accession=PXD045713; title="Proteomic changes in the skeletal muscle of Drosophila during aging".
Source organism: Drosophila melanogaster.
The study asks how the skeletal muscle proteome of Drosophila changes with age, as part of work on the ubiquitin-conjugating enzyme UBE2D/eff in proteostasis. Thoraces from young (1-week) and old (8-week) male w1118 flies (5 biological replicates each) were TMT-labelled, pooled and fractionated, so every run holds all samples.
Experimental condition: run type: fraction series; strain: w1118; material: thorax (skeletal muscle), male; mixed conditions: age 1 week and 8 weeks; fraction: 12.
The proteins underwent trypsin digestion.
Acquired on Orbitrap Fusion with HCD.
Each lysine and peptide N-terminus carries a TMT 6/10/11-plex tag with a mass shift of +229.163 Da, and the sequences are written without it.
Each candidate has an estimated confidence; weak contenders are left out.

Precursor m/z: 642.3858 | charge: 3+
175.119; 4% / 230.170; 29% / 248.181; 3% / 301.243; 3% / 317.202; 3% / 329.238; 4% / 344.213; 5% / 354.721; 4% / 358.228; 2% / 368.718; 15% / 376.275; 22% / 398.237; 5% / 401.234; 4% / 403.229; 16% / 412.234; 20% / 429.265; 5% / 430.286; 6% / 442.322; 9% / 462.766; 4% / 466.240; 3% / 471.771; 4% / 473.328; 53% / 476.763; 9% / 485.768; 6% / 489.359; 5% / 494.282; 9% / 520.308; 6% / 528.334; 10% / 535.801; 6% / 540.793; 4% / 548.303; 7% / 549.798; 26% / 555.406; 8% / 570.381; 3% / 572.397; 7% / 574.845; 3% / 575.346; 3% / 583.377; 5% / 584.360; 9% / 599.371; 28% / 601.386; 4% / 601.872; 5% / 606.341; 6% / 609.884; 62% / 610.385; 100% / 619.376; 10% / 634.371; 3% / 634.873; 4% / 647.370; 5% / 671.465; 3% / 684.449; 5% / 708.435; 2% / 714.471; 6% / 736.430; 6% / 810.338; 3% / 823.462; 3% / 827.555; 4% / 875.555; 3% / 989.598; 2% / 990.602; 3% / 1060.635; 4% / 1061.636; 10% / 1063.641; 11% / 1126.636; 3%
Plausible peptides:
1) QAVAHSFQLLQPK, probability 0.99
PTMs: only the fixed ones | Elemental formula: C83[13C]8H147N21[15N]2O22 | Calculated monoisotopic mass: 1924.1300 Da | Intensity explained: 45% | Bonds covered: 12 of 12 | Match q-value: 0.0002 | Species: Drosophila melanogaster | Residues the ladder does not order: none
Annotation: 473.328 = y2 | 230.170 = intact tag | 599.371 = b4 | 549.798 = b8 2+ | 376.275 = y1 | 412.234 = b6 2+ | 403.229 = b6-H2O 2+ | 368.718 = b5 2+ | 528.334 = b3 | 584.360 = y3-NH3 | 476.763 = b7-H2O 2+ | 714.471 = y4 | 485.768 = b7 2+ | 606.341 = b9 2+ | 736.430 = b5 | 429.265 = b2 | 583.377 = y3-H2O | 601.386 = y3 | 827.555 = y5 | 540.793 = b8-H2O 2+ | 823.462 = b6 | 708.435 = a5 | 358.228 = b1
Likely co-fragmented peptide: VLIESTELNDDQYR (3+), giving 175.119 = y1 | 442.322 = b2 | 466.240 = y3 | 555.406 = b3 | 684.449 = b4 | 810.338 = y6